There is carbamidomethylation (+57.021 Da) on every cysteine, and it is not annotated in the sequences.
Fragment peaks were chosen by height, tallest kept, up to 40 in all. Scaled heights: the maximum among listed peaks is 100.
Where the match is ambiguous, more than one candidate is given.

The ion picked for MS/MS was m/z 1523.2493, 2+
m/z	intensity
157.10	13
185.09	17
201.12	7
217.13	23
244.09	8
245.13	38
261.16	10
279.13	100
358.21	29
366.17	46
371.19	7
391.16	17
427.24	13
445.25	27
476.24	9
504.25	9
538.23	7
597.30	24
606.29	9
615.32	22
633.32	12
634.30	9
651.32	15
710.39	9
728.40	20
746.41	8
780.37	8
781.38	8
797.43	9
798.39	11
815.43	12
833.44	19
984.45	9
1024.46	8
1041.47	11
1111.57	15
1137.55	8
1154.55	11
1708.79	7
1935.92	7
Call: LFDQFFGEGLFEYDLLPFLSSTISPY
Probability: 0.90
Theoretical neutral mass: 3044.4735 Da
Precursor mass error: +3.4 ppm
Observed mass: 3044.484 Da
Cleavage: one end was not made by the enzyme
Residues the ladder does not order: L1-F2, D3-Q4, G7-E8, F11-L16, P17-I23, P25-Y26
Annotation:
244.09 int GEG
261.16 b2
279.13 y2
358.21 int LPF
366.17 y3
391.16 int FDQ
445.25 int PFLS
504.25 b4
538.23 int FDQF
651.32 b5
780.37 b6-H2O
798.39 b6
984.45 b8
1041.47 b9
1111.57 y10
1154.55 b10

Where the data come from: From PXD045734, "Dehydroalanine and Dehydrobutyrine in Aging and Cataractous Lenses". The analysed material came from Homo sapiens. Sample details: material: lens fiber cells; extract: urea-soluble fraction. The protein sample was treated with trypsin for digestion. Acquired on Q Exactive with HCD.